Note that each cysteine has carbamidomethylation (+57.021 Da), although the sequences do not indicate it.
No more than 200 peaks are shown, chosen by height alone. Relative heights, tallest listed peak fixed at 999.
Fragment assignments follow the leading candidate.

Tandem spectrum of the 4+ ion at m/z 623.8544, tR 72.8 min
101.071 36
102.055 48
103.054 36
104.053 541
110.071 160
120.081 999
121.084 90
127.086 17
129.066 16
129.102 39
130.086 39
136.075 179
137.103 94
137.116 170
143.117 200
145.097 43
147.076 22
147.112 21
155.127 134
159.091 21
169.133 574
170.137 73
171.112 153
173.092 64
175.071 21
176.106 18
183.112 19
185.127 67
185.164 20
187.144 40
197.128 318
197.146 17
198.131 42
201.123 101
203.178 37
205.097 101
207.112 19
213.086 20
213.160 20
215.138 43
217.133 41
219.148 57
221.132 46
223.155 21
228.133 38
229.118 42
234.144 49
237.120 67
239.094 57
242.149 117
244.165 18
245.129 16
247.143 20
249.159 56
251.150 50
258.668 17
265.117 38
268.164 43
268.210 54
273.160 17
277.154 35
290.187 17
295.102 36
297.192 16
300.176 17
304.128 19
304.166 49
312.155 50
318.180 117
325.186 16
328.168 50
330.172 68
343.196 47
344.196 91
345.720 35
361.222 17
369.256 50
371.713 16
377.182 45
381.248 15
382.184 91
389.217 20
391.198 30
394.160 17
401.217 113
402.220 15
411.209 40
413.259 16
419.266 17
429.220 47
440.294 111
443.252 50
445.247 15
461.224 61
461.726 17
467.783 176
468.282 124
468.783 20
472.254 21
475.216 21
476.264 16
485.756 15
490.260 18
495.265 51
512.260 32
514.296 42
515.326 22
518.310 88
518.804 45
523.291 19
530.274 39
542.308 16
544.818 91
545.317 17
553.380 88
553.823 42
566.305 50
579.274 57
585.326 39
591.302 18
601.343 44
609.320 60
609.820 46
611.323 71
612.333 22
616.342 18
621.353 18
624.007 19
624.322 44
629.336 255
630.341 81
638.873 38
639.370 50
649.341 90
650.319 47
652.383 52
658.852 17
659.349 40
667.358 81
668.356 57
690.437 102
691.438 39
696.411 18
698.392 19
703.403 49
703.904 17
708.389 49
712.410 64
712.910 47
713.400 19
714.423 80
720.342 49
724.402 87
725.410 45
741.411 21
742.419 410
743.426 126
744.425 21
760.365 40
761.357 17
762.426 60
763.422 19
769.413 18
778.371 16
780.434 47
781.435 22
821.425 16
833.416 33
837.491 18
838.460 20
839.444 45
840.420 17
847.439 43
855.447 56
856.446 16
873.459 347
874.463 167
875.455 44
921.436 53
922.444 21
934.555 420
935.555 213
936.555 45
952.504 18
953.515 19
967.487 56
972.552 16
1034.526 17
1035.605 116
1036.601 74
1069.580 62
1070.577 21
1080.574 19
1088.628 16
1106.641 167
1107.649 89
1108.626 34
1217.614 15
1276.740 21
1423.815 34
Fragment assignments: [(155.127, "y(1) +K(+8.01)"), (268.210, "y(2) +I"), (369.256, "y(3) +T"), (440.294, "y(4) +A"), (553.380, "y(5) +I"), (690.437, "y(6) +H"), (345.720, "y(6)++"), (934.555, "y(8) +PF"), (467.783, "y(8)++"), (1035.605, "y(9) +T"), (518.310, "y(9)++"), (1106.641, "y(10) +A"), (553.823, "y(10)++"), (1276.740, "y(12) +GI"), (638.873, "y(12)++"), (1423.815, "y(13) +F"), (712.410, "y(13)++"), (300.176, "b(2) +K(+8.01)Y"), (429.220, "b(3) +E"), (530.274, "b(4) +T"), (629.336, "b(5) +V"), (742.419, "b(6) +I"), (371.713, "b(6)++"), (873.459, "b(7) +M"), (485.756, "b(8)++ +P"), (1069.580, "b(9) +V"), (137.116, "y(1)-H2O"), (1088.628, "y(10)-H2O"), (544.818, "y(10)-H2O++"), (703.403, "y(13)-H2O++"), (411.209, "b(3)-H2O"), (512.260, "b(4)-H2O"), (611.323, "b(5)-H2O"), (724.402, "b(6)-H2O"), (855.447, "b(7)-H2O"), (952.504, "b(8)-H2O"), (601.343, "a(5)"), (714.423, "a(6)"), (143.117, "int(GI-CO)"), (145.097, "int(AT-CO)"), (169.133, "int(PV-CO)"), (171.112, "int(GI)"), (173.092, "int(AT)"), (183.112, "int(TV-H2O)"), (185.127, "int(IA)"), (185.164, "int(VI-CO)"), (187.144, "int(TI-CO)"), (197.128, "int(PV)"), (201.123, "int(TV)"), (205.097, "int(FG)"), (213.160, "int(VI)"), (215.138, "int(TI)"), (219.148, "int(VF-CO)"), (223.155, "int(HI-CO)"), (242.149, "int(GIA)"), (245.129, "int(IM)"), (247.143, "int(VF)"), (251.150, "int(HI)"), (304.166, "int(VFG)"), (318.180, "int(FGI)"), (328.168, "int(MPV)"), (343.196, "int(GIAT)"), (344.196, "int(VIM)"), (382.184, "int(PFH)"), (389.217, "int(FGIA)"), (394.160, "int(YET)"), (401.217, "int(PVFG)"), (445.247, "int(TVIM)"), (566.305, "int(PFHIA)"), (667.358, "int(PFHIAT)"), (102.055, "imm E"), (104.053, "imm M"), (110.071, "imm H"), (120.081, "imm F"), (136.075, "imm Y"), (121.084, "imm F 13C"), (170.137, "int(PV-CO) 13C"), (198.131, "int(PV) 13C"), (402.220, "int(PVFG) 13C"), (468.282, "y(8)++ 13C"), (468.783, "y(8)++ 13C2"), (545.317, "y(10)-H2O++ 13C"), (630.341, "b(5) 13C"), (639.370, "y(12)++ 13C"), (668.356, "int(PFHIAT) 13C"), (691.438, "y(6) 13C"), (703.904, "y(13)-H2O++ 13C"), (712.910, "y(13)++ 13C"), (725.410, "b(6)-H2O 13C"), (743.426, "b(6) 13C"), (744.425, "b(6) 13C2"), (856.446, "b(7)-H2O 13C"), (874.463, "b(7) 13C"), (935.555, "y(8) 13C"), (936.555, "y(8) 13C2"), (953.515, "b(8)-H2O 13C"), (1036.601, "y(9) 13C"), (1070.577, "b(9) 13C"), (1107.649, "y(10) 13C")]
Interpretation: K(+8.01)YETVIMPVFGIATPFHIATIK(+8.01) (confident)
Modified residues: a heavy SILAC label on K1 and a heavy SILAC label on K22 | Explained intensity: 75% | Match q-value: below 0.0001 | Source protein: FACT complex subunit SPT16 (SUPT16H, Q9Y5B9) | Position in protein: 534-555 | Precursor neutral mass: 2491.388 Da | Residues whose order the peaks leave open: K1-Y2, G11-I12, P15-F16

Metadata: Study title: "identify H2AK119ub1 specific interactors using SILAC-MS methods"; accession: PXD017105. The sample material stems from Homo sapiens. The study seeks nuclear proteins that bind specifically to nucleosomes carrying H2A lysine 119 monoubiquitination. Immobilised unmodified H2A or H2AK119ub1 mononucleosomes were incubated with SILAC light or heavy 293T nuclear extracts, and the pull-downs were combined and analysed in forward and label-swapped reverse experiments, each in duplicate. The sample: strain: HEK293T; material: nuclear extract pull-down; extract: mononucleosome pull-down, in-gel digest; bait: H2AK119ub1 mononucleosome and unmodified H2A mononucleosome mixed. The protein sample was treated with trypsin for digestion. Mass spectrometer: Q Exactive. Fragmentation method: HCD.